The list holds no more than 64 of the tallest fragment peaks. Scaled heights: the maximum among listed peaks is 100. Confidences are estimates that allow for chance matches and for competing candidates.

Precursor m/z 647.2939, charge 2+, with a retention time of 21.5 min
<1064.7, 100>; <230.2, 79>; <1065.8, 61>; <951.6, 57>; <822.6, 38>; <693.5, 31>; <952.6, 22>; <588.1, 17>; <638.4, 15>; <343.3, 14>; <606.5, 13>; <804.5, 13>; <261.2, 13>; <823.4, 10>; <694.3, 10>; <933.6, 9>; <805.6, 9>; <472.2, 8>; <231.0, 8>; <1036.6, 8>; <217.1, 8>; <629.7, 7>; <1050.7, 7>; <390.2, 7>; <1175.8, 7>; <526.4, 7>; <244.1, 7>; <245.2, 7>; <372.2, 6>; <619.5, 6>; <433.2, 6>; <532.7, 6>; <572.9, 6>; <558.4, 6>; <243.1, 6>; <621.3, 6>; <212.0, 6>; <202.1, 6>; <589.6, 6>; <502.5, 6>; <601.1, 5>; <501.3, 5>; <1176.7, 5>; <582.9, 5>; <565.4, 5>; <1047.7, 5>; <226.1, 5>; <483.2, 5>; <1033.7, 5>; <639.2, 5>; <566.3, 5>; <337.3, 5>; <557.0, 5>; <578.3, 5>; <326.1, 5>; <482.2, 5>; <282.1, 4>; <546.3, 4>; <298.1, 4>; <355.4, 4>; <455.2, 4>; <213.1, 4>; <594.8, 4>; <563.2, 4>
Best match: TQLEESSEENK [0.99]
Mods: none | Chemical formula: C51H84N14O25 | Share of listed intensity explained: 71% | Cleavages seen: 7 of 10 | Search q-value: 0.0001 | Observed mass: 1292.573 Da | Order not fixed by the main ion series: T1-Q2, S7-E8, N10-K11
Peak identities:
ion	m/z
y(2)	261.2
y(3)	390.2
y(5)	606.5
y(6)	693.5
y(7)	822.6
y(8)	951.6
y(9)	1064.7
b(2)	230.2
b(3)	343.3
b(4)	472.2
b(9)	1033.7
y(4)-H2O	501.3
y(7)-H2O	804.5
y(8)-H2O	933.6
y(10)-H2O 2+	588.1
b(4)-NH3	455.2
a(2)	202.1
precursor-H2O 2+	638.4
y(6) isotope	694.3
y(7)-H2O isotope	805.6
y(7) isotope	823.4
y(8) isotope	952.6
y(9) isotope	1065.8

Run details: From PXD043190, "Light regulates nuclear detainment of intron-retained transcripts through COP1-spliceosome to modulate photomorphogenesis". The sample was obtained from Arabidopsis thaliana. Conditions of this sample: genotype: DCS4 overexpression (Flag tag); treatment: immunoprecipitation bait DCS4 (Flag tag). The digestion used trypsin. Acquisition details: instrument Orbitrap Fusion, fragmentation HCD. Fragments were measured at unit resolution, so match them within 0.5 m/z.